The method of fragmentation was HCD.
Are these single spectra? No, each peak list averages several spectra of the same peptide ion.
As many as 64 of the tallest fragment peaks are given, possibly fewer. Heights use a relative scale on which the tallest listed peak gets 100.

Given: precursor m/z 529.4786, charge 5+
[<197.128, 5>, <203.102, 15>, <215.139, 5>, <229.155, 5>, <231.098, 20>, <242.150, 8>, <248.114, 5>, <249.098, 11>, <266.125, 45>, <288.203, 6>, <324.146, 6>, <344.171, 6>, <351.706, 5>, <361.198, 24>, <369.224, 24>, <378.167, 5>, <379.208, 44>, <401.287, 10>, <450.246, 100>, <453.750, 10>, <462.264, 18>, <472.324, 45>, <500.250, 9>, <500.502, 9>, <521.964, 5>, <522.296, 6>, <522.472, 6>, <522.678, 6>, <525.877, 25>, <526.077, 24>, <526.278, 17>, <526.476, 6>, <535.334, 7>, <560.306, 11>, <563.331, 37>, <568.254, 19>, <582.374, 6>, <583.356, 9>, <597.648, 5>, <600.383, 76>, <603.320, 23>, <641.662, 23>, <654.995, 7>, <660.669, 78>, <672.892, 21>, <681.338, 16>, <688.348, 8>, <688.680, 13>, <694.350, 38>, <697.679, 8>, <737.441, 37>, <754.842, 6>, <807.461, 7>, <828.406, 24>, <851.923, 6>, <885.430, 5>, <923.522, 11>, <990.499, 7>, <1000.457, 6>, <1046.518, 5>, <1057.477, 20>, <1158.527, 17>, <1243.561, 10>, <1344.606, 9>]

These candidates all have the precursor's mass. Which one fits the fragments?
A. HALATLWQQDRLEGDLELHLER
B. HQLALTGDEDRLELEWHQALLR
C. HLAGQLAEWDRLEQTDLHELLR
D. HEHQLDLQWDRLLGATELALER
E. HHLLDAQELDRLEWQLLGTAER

Answer: B (HQLALTGDEDRLELEWHQALLR).

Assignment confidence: 0.99
Identified fragments: 288.20 = y2, 401.29 = y3, 472.32 = y4, 600.38 = y5, 737.44 = y6, 369.22 = y6++, 923.52 = y7, 462.26 = y7++, 521.96 = y12+++, 560.31 = y13+++, 603.32 = y14+++, 641.66 = y15+++, 990.50 = y16++, 660.67 = y16+++, 694.35 = y17+++, 266.13 = b2, 379.21 = b3, 450.25 = b4, 563.33 = b5, 583.36 = y5-NH3, 453.75 = y7-NH3++, 248.11 = b2-H2O, 249.10 = b2-NH3, 851.92 = b15-H2O++, 535.33 = a5, 525.88 = precursor-H2O^5, 526.08 = precursor-NH3^5, 197.13 = LT-H2O internal, 215.14 = LT internal, 242.15 = QL internal, 324.15 = WH internal, 522.30 = y12+++ 13C, 526.28 = precursor-NH3^5 13C, 526.48 = precursor-NH3^5 13C2